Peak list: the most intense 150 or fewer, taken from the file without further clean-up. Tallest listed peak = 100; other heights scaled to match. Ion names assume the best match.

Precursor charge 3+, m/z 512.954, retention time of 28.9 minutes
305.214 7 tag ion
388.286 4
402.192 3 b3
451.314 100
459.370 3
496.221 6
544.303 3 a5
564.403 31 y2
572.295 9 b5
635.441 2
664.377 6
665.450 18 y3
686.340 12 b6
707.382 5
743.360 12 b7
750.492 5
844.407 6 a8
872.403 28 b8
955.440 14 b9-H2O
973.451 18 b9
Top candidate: MNRAVNGETLK(tmtpro) 99%
Modifications: a TMTpro tag on K11; Monoisotopic mass: 1535.8415 Da; Intensity explained: 55%; From protein: Centrosomal protein of 170 kDa (CEP170, Q5SW79); Residues: 701-711; Organism: Homo sapiens; Observed mass: 1535.840 Da

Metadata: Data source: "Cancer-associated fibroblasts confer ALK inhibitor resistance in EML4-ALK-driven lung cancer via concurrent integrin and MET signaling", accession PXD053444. Sample source (organism): Homo sapiens. Sample conditions: run type: fraction series; extract: whole proteome (no phospho-enrichment); tmt channels: vehicle (DMSO) or ALK inhibitor (AL1), monoculture or coculture with fibroblasts, 4 replicates each; fraction: 08. Cleaved with trypsin. The instrument in this experiment was Q Exactive.